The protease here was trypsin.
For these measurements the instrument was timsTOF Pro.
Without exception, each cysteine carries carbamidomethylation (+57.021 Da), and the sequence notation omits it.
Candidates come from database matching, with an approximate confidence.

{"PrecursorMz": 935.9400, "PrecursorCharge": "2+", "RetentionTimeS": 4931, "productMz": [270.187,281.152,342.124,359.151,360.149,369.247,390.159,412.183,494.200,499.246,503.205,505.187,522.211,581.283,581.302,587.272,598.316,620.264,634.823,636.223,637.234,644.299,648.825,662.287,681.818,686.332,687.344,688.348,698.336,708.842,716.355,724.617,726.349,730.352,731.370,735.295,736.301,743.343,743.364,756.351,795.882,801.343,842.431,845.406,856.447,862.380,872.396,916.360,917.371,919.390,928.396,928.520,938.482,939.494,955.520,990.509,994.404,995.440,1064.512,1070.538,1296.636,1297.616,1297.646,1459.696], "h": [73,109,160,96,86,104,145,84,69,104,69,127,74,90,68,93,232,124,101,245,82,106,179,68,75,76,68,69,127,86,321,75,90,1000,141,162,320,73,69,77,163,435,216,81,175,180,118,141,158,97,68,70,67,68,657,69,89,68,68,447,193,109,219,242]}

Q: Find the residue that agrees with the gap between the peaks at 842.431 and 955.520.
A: The two peaks differ by 113.089; this matches leucine or isoleucine (L/I), residue mass 113.084.

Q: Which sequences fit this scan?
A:
* VVAVNDPFIDPEYMVY (99%)

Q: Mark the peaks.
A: y2 (281.15), y3 (412.18), y6 (801.34), y7 (916.36), b4 (369.25), b6 (598.32), b8 (842.43), b9 (955.52), b10 (1070.54), b12 (1296.64), b13 (1459.70), b6-NH3 (581.28), b9-NH3 (938.48), int(DPE) (342.12), int(DPEY) (505.19), y7 isotope (917.37), b9-NH3 isotope (939.49), b12 isotope (1297.65)

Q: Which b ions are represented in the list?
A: b4, b6, b8, b9, b10, b12 and b13.

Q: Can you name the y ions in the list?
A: y2, y3, y6 and y7.